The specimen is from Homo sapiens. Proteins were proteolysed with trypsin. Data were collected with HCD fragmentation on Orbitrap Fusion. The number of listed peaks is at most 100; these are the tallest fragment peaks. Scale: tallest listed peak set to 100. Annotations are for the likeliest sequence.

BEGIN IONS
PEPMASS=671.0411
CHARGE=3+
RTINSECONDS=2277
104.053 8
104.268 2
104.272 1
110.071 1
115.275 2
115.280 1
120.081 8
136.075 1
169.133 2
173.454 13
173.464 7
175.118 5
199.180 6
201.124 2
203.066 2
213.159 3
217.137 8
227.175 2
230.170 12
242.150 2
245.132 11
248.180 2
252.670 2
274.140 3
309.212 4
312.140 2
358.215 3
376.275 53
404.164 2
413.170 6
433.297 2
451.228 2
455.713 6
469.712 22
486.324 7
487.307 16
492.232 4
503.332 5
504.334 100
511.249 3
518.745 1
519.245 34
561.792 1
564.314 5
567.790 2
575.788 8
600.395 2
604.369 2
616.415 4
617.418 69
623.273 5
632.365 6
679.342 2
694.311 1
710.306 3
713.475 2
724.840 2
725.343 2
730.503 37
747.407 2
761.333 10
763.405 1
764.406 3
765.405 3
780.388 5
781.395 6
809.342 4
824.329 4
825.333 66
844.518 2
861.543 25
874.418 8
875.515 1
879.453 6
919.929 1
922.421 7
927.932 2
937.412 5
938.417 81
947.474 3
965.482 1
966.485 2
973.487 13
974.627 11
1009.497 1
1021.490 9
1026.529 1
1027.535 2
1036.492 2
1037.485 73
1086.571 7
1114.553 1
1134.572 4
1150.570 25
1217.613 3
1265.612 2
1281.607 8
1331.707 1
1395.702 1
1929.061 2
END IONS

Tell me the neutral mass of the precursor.
M = (m/z − 1.00728) × 3 = 2010.101 Da.

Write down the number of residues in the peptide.
It contains 13 residues.

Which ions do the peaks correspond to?
* 376.275 = y(1) +K[TMT6plex]
* 504.334 = y(2) +Q
* 252.670 = y(2)^2+
* 617.418 = y(3) +I
* 309.212 = y(3)^2+
* 730.503 = y(4) +L
* 861.543 = y(5) +M
* 974.627 = y(6) +L
* 492.232 = b(2) +[TMT6plex]-M[Oxidation]D
* 623.273 = b(3) +M
* 710.306 = b(4) +S
* 825.333 = b(5) +N[Deamidated]
* 938.417 = b(6) +I
* 1037.485 = b(7) +V
* 1150.570 = b(8) +L
* 1281.607 = b(9) +M
* 486.324 = y(2)-H2O
* 487.307 = y(2)-NH3
* 600.395 = y(3)-NH3
* 713.475 = y(4)-NH3
* 844.518 = y(5)-NH3
* 761.333 = b(5)-CH4SO
* 874.418 = b(6)-CH4SO
* 973.487 = b(7)-CH4SO
* 1086.571 = b(8)-CH4SO
* 1217.613 = b(9)-CH4SO
* 1009.497 = a(7)
* 199.180 = internal LI-CO
* 203.066 = internal SN[Deamidated]
* 213.159 = internal IV
* 217.137 = internal LM-CO
* 227.175 = internal LI
* 242.150 = internal IQ
* 245.132 = internal LM
* 358.215 = internal LML
* 104.053 = M immonium
* 230.170 = cleaved tag

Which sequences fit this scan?
[TMT6plex]-M[Oxidation]DMSN[Deamidated]IVLMLIQK[TMT6plex]
Chance of being right: 95%

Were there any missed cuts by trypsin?
No site was missed.